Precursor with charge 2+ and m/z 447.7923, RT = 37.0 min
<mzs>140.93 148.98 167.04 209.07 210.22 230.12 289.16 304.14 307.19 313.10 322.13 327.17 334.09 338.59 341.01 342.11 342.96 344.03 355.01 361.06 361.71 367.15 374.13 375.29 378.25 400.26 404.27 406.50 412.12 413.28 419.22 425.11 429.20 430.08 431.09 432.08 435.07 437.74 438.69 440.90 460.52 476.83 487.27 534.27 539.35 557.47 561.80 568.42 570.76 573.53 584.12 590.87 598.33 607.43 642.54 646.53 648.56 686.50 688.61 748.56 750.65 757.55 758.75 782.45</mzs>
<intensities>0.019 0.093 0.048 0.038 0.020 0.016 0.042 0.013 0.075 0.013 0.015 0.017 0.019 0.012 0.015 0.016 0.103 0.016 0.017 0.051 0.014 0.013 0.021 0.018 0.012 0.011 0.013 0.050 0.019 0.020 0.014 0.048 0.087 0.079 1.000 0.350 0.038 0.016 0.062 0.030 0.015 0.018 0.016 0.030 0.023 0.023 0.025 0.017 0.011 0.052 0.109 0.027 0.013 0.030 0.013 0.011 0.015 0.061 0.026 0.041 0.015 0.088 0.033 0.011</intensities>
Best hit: HALLVLTK
Est. probability: 0.85
Mods: none
Chemical formula: C42H75N11O10
Mass error: +0.2 ppm
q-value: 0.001
From protein: Cyclic di-AMP receptor B (darB, O31698)
Location: 35-42
Protein's organism: Bacillus subtilis
Precursor neutral mass: 893.570 Da
Order taken from the database: L6-T7
Ion assignments: y(3) at 361.06 | y(5) at 573.53 | y(6) at 686.50 | y(7) at 757.55 | b(2) at 209.07 | b(4) at 435.07 | b(5) at 534.27 | b(7) at 748.56 | y(7) iso1 at 758.75

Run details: Source species: Bacillus subtilis subsp. subtilis str. 168. For digestion, trypsin was used. Fragmentation type: CID. Fragment tolerance: 0.5 m/z.